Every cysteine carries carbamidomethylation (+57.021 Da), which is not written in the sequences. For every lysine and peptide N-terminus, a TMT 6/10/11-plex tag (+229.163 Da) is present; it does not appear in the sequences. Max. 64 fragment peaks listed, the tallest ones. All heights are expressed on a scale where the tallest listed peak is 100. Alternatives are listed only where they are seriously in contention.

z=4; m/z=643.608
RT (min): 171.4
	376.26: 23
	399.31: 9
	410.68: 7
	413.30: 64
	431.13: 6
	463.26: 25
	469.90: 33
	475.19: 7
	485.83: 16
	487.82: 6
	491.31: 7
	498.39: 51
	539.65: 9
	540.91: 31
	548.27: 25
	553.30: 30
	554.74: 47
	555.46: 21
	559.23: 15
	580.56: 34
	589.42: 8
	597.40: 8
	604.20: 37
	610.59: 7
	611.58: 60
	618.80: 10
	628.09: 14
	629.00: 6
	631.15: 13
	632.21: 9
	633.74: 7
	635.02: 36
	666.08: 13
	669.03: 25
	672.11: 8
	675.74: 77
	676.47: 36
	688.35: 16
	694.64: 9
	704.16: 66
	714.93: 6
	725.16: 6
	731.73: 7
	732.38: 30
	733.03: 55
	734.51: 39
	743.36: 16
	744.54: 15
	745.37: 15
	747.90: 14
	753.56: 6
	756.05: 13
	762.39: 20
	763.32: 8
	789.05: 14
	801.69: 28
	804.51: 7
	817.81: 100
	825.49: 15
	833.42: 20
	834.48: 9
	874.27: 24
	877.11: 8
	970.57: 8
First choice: AEEEHLGILGPLIHADVGDK
Estimated probability: 0.99
Modified residues: only the fixed ones
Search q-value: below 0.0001
Source protein: Ceruloplasmin (Cp, A0A8I6A708)
Position in protein: 794-813
Organism: Rattus norvegicus
Order not fixed by the main ion series: A1-E2, E4-H5, G10-I13, D16-V17
Fragment annotation: 376.26 [y1 +K] | 491.31 [y2 +D] | 548.27 [y3 +G] | 762.39 [y5 +DV] | 833.42 [y6 +A] | 970.57 [y7 +H] | 485.83 [y7^2+] | 732.38 [y12^2+] | 789.05 [y13^2+ +I] | 817.81 [y14^2+ +G] | 874.27 [y15^2+ +L] | 714.93 [y18^3+ +EEH] | 559.23 [b3 +AEE] | 825.49 [b5 +EH] | 413.30 [b5^2+] | 469.90 [b6^2+ +L] | 498.39 [b7^2+ +G] | 554.74 [b8^2+ +I] | 611.58 [b9^2+ +L] | 801.69 [b13^2+] | 580.56 [b14^3+ +H] | 604.20 [b15^3+ +A] | 694.64 [b18^3+ +DVG] | 675.74 [y11^2+ or b17^3+] | 688.35 [b4 or b11^2+] | 763.32 [y5 isotope] | 834.48 [y6 isotope]

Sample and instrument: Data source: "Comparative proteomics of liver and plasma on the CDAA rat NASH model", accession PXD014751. Organism of origin: Rattus norvegicus. The protease here was trypsin. Fragmentation by CID; spectra measured on Orbitrap Fusion Lumos. Fragment m/z values are accurate only to about 0.5.